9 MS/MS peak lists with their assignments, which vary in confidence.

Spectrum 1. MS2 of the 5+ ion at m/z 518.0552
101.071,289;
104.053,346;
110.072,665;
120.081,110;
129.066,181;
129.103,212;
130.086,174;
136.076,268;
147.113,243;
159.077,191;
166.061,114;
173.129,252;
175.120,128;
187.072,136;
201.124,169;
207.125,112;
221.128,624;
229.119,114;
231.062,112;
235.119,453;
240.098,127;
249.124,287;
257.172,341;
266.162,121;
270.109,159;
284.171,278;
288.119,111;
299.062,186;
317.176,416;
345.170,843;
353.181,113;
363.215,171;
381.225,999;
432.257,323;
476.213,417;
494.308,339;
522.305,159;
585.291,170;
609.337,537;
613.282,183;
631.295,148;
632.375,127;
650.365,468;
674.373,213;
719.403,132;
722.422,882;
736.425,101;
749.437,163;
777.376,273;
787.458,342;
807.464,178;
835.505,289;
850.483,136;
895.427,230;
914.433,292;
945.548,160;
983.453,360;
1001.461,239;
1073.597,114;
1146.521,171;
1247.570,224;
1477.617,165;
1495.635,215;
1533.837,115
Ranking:
1. RGMMTTVHSYTN[+0.9840]DQQILDLPHK - 0.80
2. RGMMTTVHSYTNDQ[+0.9840]QILDLPHK - 0.10
The doubt is over which residue is modified.
Annotated peaks (first sequence): 101.071 Q immonium | 104.053 M immonium | 110.072 H immonium | 129.103 y1-H2O | 130.086 y1-NH3 | 136.076 Y immonium | 147.113 y1 | 173.129 TV-CO internal | 201.124 TV internal | 207.125 PH-CO internal | 229.119 LD internal | 231.062 N[+0.9840]D internal | 235.119 PH internal | 266.162 y2-H2O | 284.171 y2 | 317.176 a3 | 345.170 b3 | 363.215 y3-H2O | 381.225 y3 | 476.213 b4 | 494.308 y4 | 609.337 y5 | 722.422 y6 | 777.376 b7 | 835.505 y7 | 914.433 b8 | 945.548 y8-H2O | 983.453 b9-H2O | 1001.461 b9 | 1146.521 b10-H2O | 1247.570 b11-H2O | 1477.617 b13-H2O | 1495.635 b13

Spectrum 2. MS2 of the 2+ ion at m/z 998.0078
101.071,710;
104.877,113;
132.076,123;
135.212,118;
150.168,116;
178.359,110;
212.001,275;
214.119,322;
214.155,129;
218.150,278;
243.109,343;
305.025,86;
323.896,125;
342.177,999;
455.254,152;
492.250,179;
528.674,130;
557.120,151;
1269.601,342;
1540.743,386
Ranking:
1. VNQIGTLTETFDAIE[+14.0157]MAK - 0.35
2. something unlisted - 0.65
Annotated peaks: 101.071 Q immonium | 214.119 b2 | 218.150 y2 | 243.109 NQ internal | 342.177 b3 | 455.254 b4 | 492.250 y4 | 1269.601 y11 | 1540.743 y14

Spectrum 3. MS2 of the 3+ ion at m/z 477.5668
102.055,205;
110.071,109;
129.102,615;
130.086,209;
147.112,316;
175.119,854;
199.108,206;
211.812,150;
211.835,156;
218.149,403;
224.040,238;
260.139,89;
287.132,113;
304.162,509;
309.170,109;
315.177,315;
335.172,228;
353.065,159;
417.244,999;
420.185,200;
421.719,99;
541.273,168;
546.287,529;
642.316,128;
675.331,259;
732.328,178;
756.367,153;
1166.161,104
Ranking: unidentified

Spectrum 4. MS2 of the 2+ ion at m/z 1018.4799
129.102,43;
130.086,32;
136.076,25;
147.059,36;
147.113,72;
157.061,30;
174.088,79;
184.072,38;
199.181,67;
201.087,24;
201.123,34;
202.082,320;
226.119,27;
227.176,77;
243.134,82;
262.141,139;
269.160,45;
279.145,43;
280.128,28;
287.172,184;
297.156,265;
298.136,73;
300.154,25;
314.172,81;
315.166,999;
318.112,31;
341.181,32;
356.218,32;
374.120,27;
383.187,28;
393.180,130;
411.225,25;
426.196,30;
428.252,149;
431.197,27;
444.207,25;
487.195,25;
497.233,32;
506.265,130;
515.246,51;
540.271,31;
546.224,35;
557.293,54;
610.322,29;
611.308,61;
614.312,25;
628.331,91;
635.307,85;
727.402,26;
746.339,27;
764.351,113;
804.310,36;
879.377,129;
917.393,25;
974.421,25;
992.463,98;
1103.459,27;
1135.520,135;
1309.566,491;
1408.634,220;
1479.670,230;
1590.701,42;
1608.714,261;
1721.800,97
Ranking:
1. NSLIEAVC[+71.0371]E[+14.0157]LDEELMDK - 0.40
2. something unlisted - 0.60
Annotated peaks: 129.102 y1-H2O | 130.086 y1-NH3 | 147.113 y1 | 174.088 a2 | 184.072 b2-H2O | 199.181 LI-CO internal | 201.087 EA internal | 201.123 SL internal | 202.082 b2 | 227.176 LI internal | 243.134 IE internal | 262.141 y2 | 287.172 a3 | 297.156 b3-H2O | 298.136 b3-NH3 | 300.154 EAV internal | 314.172 IEA internal | 315.166 b3 | 318.112 C[+71.0371]E[+14.0157] internal | 356.218 LIE internal | 374.120 DEE internal | 393.180 y3 | 411.225 b4-NH3 | 428.252 b4 | 431.197 C[+71.0371]E[+14.0157]L internal | 506.265 y4 | 540.271 b5-NH3 | 546.224 C[+71.0371]E[+14.0157]LD internal | 557.293 b5 | 610.322 b6-H2O | 611.308 b6-NH3 | 628.331 b6 | 635.307 y5 | 727.402 b7 | 746.339 y6-H2O | 764.351 y6 | 879.377 y7 | 992.463 y8 | 1135.520 y9 | 1309.566 y10 | 1408.634 y11 | 1479.670 y12 | 1590.701 y13-H2O | 1608.714 y13 | 1721.800 y14

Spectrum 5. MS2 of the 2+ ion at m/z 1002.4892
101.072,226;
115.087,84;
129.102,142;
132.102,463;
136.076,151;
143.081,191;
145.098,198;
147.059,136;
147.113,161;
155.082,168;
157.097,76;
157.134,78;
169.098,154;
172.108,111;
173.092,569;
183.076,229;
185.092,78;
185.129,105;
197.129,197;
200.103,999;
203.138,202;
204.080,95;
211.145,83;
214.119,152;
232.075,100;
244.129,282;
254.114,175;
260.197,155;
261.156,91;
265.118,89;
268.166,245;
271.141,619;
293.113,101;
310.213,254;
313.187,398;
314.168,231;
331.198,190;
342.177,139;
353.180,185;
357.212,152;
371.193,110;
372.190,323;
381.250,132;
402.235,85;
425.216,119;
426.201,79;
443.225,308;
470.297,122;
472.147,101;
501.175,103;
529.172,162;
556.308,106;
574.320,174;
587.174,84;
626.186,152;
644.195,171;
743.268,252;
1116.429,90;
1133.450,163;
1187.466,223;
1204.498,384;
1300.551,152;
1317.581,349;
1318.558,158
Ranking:
1. GC[+71.0371]N[-17.0265]AEDVYNLALITAAQAL - 0.40
2. something unlisted - 0.60
Annotated peaks: 101.072 Q immonium | 132.102 y1 | 136.076 Y immonium | 185.129 y2-H2O | 203.138 y2 | 204.080 a2 | 232.075 b2 | 244.129 TAA internal | 271.141 AAQ internal | 313.187 y3-H2O | 314.168 y3-NH3 | 331.198 y3 | 342.177 AAQA internal | 357.212 ITAA internal | 372.190 TAAQ internal | 402.235 y4 | 472.147 C[+71.0371]N[-17.0265]AE internal | 501.175 a5 | 529.172 b5 | 556.308 y6-H2O | 574.320 y6 | 626.186 b6-H2O | 644.195 b6 | 743.268 b7 | 1116.429 b10-NH3 | 1133.450 b10 | 1187.466 b11-NH3 | 1204.498 b11 | 1300.551 b12-NH3 | 1317.581 b12

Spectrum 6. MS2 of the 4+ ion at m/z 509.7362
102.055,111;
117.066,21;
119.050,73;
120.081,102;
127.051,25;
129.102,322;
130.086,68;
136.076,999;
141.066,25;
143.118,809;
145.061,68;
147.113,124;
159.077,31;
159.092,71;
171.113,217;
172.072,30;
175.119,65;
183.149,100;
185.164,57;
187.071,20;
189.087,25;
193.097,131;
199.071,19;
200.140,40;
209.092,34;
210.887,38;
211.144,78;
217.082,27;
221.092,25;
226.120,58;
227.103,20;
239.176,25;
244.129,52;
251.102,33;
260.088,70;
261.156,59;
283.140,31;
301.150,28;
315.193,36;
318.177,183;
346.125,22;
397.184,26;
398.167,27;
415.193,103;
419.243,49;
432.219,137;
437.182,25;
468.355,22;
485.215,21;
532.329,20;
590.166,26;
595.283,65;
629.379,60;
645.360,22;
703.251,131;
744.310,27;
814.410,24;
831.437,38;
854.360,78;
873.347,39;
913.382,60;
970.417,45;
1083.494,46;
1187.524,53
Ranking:
1. GILGYSEEPLVSGDYNGNK + an aluminium ion in place of three protons (+23.958 Da) (site open) - 0.90
Annotated peaks: 102.055 E immonium | 117.066 SG-CO internal | 127.051 SG-H2O internal | 129.102 y1-H2O | 130.086 y1-NH3 | 136.076 Y immonium | 143.118 a2 | 145.061 SG internal | 147.113 y1 | 171.113 b2 | 172.072 NG internal | 183.149 PL-CO internal | 193.097 GY-CO internal | 209.092 EP-H2O internal | 211.144 PL internal | 221.092 GY internal | 227.103 EP internal | 244.129 y2-NH3 | 251.102 YS internal | 260.088 SGD internal | 261.156 y2 | 301.150 y3-NH3 | 318.177 y3 | 415.193 y4-NH3 | 432.219 y4 | 595.283 y5 | 744.310 b7 | 854.360 y8 | 970.417 b9 | 1083.494 b10

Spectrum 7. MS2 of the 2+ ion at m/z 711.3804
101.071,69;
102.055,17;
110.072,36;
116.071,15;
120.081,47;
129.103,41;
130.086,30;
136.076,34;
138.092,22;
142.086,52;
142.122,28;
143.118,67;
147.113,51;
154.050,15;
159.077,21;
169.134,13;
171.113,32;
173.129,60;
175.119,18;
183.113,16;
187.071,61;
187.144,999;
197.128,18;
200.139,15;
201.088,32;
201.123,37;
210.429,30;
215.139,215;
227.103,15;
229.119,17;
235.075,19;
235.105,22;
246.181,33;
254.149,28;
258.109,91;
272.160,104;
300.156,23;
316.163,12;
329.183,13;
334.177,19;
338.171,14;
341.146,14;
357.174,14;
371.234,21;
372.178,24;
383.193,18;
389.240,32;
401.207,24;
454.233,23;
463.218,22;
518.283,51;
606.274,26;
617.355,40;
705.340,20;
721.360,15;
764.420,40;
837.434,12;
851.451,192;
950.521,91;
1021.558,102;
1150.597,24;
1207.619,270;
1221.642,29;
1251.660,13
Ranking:
1. TLGEAVSFVEE[+14.0157]VK - 0.85
2. something unlisted - 0.15
Modifications: methylation on E11
Molecular formula: C64H104N14O22
Mass error: +0.9 ppm
Cleavages seen: 11 of 12
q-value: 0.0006
Order taken from the database: T1-L2
Annotated peaks: 102.055 E immonium | 120.081 F immonium | 129.103 y1-H2O | 130.086 y1-NH3 | 143.118 LG-CO internal | 147.113 y1 | 159.077 GE-CO internal | 171.113 LG internal | 187.071 GE internal | 187.144 a2 | 197.128 b2-H2O | 201.088 EA internal | 201.123 VE-CO internal | 215.139 b2 | 229.119 VE internal | 246.181 y2 | 254.149 b3-H2O | 258.109 GEA internal | 272.160 b3 | 300.156 LGE internal | 316.163 VSF-H2O internal | 334.177 VSF internal | 372.178 VEE[+14.0157] internal | 383.193 b4-H2O | 389.240 y3 | 401.207 b4 | 454.233 b5-H2O | 463.218 SFVE internal | 518.283 y4 | 617.355 y5 | 764.420 y6 | 851.451 y7 | 950.521 y8 | 1021.558 y9 | 1150.597 y10 | 1207.619 y11

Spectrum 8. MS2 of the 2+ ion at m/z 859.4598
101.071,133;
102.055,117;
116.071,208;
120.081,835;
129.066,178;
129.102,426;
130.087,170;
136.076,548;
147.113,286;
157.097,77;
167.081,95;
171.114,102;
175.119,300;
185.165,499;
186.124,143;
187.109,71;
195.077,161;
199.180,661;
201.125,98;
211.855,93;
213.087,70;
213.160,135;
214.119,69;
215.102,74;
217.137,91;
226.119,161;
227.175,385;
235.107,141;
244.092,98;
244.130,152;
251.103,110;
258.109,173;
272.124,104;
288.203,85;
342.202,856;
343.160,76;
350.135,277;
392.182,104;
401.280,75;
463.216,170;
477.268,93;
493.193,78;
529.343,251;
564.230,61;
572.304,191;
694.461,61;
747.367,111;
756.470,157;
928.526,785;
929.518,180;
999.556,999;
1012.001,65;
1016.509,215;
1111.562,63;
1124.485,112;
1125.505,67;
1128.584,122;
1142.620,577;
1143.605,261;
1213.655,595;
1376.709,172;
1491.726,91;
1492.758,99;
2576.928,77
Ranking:
1. LLDYAE[+14.0157]AGDNIGALLR - 0.85
2. something unlisted - 0.15
Modifications: methylation on E6
Molecular formula: C76H124N20O25
Mass error: +0.2 ppm
Cleavages seen: 11 of 15
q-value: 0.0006
Order taken from the database: G8-D9, N10-I11, G12-A13
Annotated peaks: 101.071 AG-CO internal | 129.066 AG internal | 136.076 Y immonium | 171.114 IG internal | 175.119 y1 | 187.109 AE[+14.0157]-CO internal | 199.180 a2 | 215.102 AE[+14.0157] internal | 227.175 b2 | 235.107 YA internal | 244.092 AGD internal | 272.124 E[+14.0157]AG internal | 288.203 y2 | 342.202 b3 | 343.160 DNI internal | 350.135 DYA internal | 392.182 LDY internal | 401.280 y3 | 463.216 LDYA internal | 493.193 DYAE[+14.0157] internal | 529.343 y5 | 756.470 y7 | 928.526 y9 | 999.556 y10 | 1142.620 y11 | 1213.655 y12 | 1376.709 y13 | 1491.726 y14

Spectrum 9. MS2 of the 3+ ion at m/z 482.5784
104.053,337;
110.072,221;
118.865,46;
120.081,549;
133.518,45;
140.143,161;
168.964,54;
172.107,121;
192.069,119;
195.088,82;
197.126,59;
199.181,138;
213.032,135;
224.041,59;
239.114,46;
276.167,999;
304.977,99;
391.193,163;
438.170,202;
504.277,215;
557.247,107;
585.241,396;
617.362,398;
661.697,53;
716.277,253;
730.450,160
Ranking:
1. HGENFMILLDSR[+14.0157] - 0.85
2. something unlisted - 0.15
Modifications: methylation on R12
Molecular formula: C63H100N18O19S
Mass error: +0.1 ppm
Cleavages seen: 8 of 11
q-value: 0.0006
Order taken from the database: H1-G2, E3-N4, S11-R12
Annotated peaks: 104.053 M immonium | 110.072 H immonium | 120.081 F immonium | 172.107 y1-NH3 | 195.088 b2 | 276.167 y2 | 391.193 y3 | 438.170 b4 | 504.277 y4 | 557.247 a5 | 585.241 b5 | 617.362 y5 | 716.277 b6 | 730.450 y6

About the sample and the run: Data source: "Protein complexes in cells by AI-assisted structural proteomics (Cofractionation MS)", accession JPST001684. The material is from Bacillus subtilis subsp. subtilis str. 168. The protein sample was treated with trypsin for digestion. The experiment used Q Exactive as its mass spectrometer.